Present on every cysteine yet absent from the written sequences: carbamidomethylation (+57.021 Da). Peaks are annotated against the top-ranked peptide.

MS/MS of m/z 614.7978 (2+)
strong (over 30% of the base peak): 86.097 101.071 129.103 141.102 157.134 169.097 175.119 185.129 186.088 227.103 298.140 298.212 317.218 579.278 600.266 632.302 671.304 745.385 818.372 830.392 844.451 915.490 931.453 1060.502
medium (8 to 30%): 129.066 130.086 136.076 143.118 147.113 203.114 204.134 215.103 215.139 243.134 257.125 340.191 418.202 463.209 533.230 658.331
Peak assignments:
86.097: L/I immonium
101.071: Q immonium
141.102: a2
169.097: b2
175.119: y1
298.140: b3
463.209: y3
579.278: y9 2+
600.266: y4
671.304: y5
818.372: y6
931.453: y7
1060.502: y8
Best match: APEIFAHCQR (confident, 99%)
Calculated monoisotopic mass: 1227.5819 Da
Intensity explained: 42%
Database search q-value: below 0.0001
Source protein: Monooxygenase, flavin-binding family (MXAN_2872, Q1D8E0)
Taxon: Myxococcus xanthus
Observed mass: 1227.581 Da
Residues the ladder does not order: C8-Q9
Apparently also in the isolation window: GAGQAVLVDQDR (2+, m/z 614.82): b2 129.066, b3 186.088, y3 418.202, y4 533.230, y5 632.302, y6 745.385, y7 844.451, y8 915.490

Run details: The biological source of the sample is Myxococcus xanthus DK 1622. Sample details: strain: DK1622 derivative. enzyme=trypsin. The instrument in this experiment was Q Exactive.